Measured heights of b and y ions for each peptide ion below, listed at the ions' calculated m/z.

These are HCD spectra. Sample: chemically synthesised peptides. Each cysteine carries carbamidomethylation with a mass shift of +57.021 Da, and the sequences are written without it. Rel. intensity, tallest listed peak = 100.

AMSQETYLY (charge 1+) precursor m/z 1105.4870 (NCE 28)
[203.085] 44 = b2
[295.165] 33 = y2
[418.175] 40 = b4
[547.218] 100 = b5
[648.266] 73 = b6
[811.329] 81 = b7
[924.413] 56 = b8

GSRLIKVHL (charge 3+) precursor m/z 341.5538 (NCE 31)
[132.102] 28 = y1
[145.061] 5 = b2
[151.085] 3 = b3²⁺
[207.627] 1 = b4²⁺
[248.666] 3 = y4²⁺
[269.161] 98 = y2
[301.162] 100 = b3
[305.208] 2 = y5²⁺
[328.216] 1 = b6²⁺
[368.229] 27 = y3
[377.750] 4 = b7²⁺
[414.246] 72 = b4
[439.800] 3 = y7²⁺
[446.280] 71 = b8²⁺
[483.316] 11 = y8²⁺
[496.324] 32 = y4
[527.330] 16 = b5
[609.408] 3 = y5
[655.425] 15 = b6
[754.493] 5 = b7

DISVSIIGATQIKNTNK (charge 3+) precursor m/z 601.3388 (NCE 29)
[147.113] 14 = y1
[229.118] 29 = b2
[261.156] 4 = y2
[316.150] 12 = b3
[362.203] 4 = y3
[415.219] 2 = b4
[473.769] 2 = y8²⁺
[476.246] 8 = y4
[509.288] 10 = y9²⁺
[537.799] 25 = y10²⁺
[594.341] 45 = y11²⁺
[604.341] 10 = y5
[650.883] 16 = y12²⁺
[694.399] 75 = y13²⁺
[717.425] 4 = y6
[743.933] 18 = y14²⁺
[787.449] 100 = y15²⁺
[845.484] 6 = y7
[946.532] 6 = y8
[1017.569] 6 = y9
[1074.590] 20 = y10
[1187.674] 12 = y11